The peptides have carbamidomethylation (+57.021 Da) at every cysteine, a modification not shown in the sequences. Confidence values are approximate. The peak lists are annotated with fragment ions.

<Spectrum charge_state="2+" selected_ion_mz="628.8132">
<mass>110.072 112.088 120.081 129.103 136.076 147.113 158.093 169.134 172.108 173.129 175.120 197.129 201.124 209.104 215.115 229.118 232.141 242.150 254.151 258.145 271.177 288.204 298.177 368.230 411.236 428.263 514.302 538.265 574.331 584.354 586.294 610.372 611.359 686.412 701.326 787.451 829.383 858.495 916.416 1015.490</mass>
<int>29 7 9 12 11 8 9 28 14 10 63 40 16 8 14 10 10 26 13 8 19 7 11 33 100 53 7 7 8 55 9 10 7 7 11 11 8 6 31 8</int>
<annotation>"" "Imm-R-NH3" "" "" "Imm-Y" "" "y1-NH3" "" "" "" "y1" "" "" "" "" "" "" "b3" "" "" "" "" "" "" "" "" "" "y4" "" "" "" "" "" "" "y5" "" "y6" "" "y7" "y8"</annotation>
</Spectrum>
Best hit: AGLVSQYAYER (strong, 90%)
Molecular formula: C56H85N15O18
Calculated mass: 1255.6197 Da
Mass error: -6.2 ppm
Matched intensity: 24%
Bond coverage: 6 of 10
Organism: Neurospora crassa
Observed mass: 1255.612 Da

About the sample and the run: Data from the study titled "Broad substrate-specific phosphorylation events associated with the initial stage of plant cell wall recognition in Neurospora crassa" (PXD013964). Taxon: Neurospora crassa. Recorded for this sample: strain: FGSC 2489; genotype: wild type; medium: Vogel's salts, pre-grown on 2% sucrose; treatment: D-xylose; dose: 2 mM; time: 2 minute. Peptides were produced with trypsin as the protease. What were the spectra measured on? Q Exactive.